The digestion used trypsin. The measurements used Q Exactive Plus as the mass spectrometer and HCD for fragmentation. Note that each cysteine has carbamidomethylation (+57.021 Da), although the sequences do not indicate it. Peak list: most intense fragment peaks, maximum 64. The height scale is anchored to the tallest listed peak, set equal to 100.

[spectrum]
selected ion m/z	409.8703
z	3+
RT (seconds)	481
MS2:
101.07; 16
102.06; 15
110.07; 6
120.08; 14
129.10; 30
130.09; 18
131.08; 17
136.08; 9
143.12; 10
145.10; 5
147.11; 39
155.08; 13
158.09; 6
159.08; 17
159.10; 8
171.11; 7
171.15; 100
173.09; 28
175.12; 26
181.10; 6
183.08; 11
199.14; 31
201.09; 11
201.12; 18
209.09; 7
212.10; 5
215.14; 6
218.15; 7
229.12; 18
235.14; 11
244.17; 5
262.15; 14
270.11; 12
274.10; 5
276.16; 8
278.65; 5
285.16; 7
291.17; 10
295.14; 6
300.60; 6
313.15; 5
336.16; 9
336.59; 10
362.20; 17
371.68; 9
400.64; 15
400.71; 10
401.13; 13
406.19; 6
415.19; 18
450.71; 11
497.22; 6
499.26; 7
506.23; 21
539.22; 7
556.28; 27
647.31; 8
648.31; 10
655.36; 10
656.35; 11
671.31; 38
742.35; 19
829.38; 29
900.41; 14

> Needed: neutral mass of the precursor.
(m/z − 1.00728) × 3 = 1226.589 Da.

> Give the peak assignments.
147.11 [y1 +K]; 291.17 [y3 +GS]; 362.20 [y4 +A]; 499.26 [y5 +H]; 556.28 [y6 +G]; 278.65 [y6++]; 671.31 [y7 +N(+0.98)]; 336.16 [y7++]; 742.35 [y8 +A]; 371.68 [y8++]; 829.38 [y9 +S]; 415.19 [y9++]; 900.41 [y10 +A]; 450.71 [y10++]; 199.14 [b2 +VV]; 129.10 [y1-H2O]; 130.09 [y1-NH3]; 173.09 [y4-NH3++]; 406.19 [y9-H2O++]; 506.23 [y11-H2O++]; 171.15 [a2]; 131.08 [int(AS-CO)]; 159.08 [int(AS)]; 183.08 [int(EA-H2O)]; 201.09 [int(EA)]; 201.12 [int(VE-CO)]; 229.12 [int(VE)]; 274.10 [int(SAN(+0.98))]; 102.06 [Imm-E]; 110.07 [Imm-H]

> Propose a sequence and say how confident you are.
{"VVEASAN(+0.98)GHAGSK": "almost certain, 99%"}